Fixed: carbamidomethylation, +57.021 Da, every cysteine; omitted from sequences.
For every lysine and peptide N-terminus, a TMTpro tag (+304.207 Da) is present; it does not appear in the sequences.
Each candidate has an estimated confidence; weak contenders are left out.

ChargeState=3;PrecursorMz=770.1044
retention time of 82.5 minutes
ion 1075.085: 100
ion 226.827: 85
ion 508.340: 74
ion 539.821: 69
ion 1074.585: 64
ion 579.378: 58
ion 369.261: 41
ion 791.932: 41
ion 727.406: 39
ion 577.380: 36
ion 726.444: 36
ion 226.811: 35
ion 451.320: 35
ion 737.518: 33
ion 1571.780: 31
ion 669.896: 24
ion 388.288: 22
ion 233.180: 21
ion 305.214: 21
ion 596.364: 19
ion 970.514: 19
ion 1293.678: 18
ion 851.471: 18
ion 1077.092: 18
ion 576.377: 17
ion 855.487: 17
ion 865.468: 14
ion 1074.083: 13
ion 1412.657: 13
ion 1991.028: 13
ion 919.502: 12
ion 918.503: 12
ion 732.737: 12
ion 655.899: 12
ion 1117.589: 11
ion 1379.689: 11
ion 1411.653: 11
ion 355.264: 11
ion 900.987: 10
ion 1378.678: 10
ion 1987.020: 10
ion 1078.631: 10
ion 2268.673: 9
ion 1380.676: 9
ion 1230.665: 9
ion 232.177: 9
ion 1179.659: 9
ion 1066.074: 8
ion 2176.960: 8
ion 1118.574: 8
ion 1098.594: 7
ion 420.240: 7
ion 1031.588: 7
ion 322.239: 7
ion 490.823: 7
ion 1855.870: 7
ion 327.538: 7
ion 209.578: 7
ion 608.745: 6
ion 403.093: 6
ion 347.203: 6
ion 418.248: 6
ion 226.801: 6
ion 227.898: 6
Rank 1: KPQ(+0.98)DLFDEFAGK
Posterior probability: 0.95
Modified residues: deamidation on Q3
Theoretical neutral mass: 2307.2932 Da
Bonds covered: 9 of 11
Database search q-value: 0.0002
Precursor neutral mass: 2307.291 Da
Peak assignments: 451.320: y1, 508.340: y2, 579.378: y3, 726.444: y4, 855.487: y5, 970.514: y6, 1117.589: y7, 1230.665: y8, 1571.780: y11, 737.518: b1, 369.261: b1^2+, 1078.631: b4, 539.821: b4^2+, 596.364: b5^2+, 669.896: b6^2+, 727.406: b7^2+, 791.932: b8^2+, 865.468: b9^2+, 900.987: b10^2+, 305.214: intact tag

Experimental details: Proteins were digested with trypsin. The instrument in this experiment was Orbitrap Fusion Lumos.